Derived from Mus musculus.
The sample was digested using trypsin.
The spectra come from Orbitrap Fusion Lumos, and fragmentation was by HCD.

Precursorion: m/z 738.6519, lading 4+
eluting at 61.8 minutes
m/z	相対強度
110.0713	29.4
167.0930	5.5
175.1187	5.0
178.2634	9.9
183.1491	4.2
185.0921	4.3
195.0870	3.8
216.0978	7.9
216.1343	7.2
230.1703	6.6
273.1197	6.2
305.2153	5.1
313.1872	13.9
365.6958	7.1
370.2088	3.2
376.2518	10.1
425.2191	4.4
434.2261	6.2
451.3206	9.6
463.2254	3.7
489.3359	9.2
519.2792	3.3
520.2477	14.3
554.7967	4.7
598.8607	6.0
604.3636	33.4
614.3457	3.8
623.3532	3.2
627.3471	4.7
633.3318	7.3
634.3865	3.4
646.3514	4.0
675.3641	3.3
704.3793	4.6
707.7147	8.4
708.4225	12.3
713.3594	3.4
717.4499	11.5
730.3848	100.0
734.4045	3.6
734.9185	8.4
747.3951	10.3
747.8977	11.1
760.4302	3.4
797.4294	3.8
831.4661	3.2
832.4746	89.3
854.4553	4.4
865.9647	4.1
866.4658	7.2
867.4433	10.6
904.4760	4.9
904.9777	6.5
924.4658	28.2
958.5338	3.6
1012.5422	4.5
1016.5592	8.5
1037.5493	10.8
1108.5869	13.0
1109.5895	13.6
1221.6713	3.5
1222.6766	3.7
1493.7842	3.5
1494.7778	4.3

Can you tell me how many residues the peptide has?
A total of 28 residues.

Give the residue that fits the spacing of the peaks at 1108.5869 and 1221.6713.
Gap of 113.0844 observed, consistent with residue mass 113.0841 for leucine or isoleucine (L/I).

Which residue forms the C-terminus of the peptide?
R, that is, arginine.

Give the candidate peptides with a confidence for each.
ALDLDPSK[TMTpro]TNVSGGAIALGHPLGGSGSR (near certain, 99%)

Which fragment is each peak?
{"Imm-H": 110.0713, "internal GH-CO": 167.0930, "y(1)": 175.1187, "internal PS": 185.0921, "internal GH": 195.0870, "internal TN": 216.0978, "internal SGGA": 273.1197, "whole tag": 305.2153, "internal GAIA": 313.1872, "y(8)++": 365.6958, "y(9)-H2O++": 425.2191, "y(9)++": 434.2261, "y(5)": 463.2254, "y(11)++": 519.2792, "y(6)": 520.2477, "y(12)++": 554.7967, "b(9)-H2O++": 614.3457, "b(9)++": 623.3532, "y(7)": 633.3318, "y(15)++": 675.3641, "y(8)-NH3": 713.3594, "y(8)": 730.3848, "y(17)++": 747.3951, "y(17)++ isotope": 747.8977, "b(15)++": 865.9647, "b(15)++ isotope": 866.4658, "y(9)": 867.4433, "y(20)++": 904.4760, "y(20)++ isotope": 904.9777, "y(10)": 924.4658, "y(11)": 1037.5493, "y(12)": 1108.5869, "y(12) isotope": 1109.5895, "y(13)": 1221.6713, "y(13) isotope": 1222.6766, "y(17)": 1493.7842, "y(17) isotope": 1494.7778}

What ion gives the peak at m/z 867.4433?
Peak m/z 867.4433 -> y(9): the last 9 residues (HPLGGSGSR), charge 1+.

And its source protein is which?
3-ketoacyl-CoA thiolase, mitochondrial (Acaa2, Q8BWT1), residues 333 to 360.

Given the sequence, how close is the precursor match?
Error in ppm: -0.4 (calculated m/z 738.6522).